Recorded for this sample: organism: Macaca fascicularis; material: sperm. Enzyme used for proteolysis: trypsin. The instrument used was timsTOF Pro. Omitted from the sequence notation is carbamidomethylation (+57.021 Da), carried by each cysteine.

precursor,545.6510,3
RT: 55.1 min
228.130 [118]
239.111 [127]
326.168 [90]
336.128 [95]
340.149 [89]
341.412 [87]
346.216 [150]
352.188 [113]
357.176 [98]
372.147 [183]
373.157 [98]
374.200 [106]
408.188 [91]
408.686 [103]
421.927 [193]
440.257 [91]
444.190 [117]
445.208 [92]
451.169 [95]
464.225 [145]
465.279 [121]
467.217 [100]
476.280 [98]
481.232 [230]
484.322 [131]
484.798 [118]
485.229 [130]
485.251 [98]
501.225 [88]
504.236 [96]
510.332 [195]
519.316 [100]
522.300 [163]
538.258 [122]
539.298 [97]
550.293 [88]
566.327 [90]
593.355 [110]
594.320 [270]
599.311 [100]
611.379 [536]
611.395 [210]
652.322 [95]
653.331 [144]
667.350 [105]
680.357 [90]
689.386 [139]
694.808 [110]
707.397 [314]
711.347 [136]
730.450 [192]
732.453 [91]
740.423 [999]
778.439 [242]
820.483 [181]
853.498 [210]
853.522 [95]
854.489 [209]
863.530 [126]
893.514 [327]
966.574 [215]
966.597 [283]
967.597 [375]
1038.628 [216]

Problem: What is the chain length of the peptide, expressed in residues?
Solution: 14 residues.

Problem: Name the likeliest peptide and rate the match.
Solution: INEQLALLETHLLK - confident

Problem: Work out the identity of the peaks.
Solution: 510.332 -> y4; 611.395 -> y5; 740.423 -> y6; 853.522 -> y7; 966.597 -> y8; 519.316 -> y9++; 228.130 -> b2; 357.176 -> b3; 485.229 -> b4; 340.149 -> b3-NH3; 467.217 -> b4-H2O; 652.322 -> b6-NH3; 372.147 -> internal NEQ; 465.279 -> internal THLL; 481.232 -> internal LETH

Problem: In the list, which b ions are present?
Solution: b2, b3 and b4.

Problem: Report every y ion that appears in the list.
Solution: y4, y5, y6, y7, y8 and y9.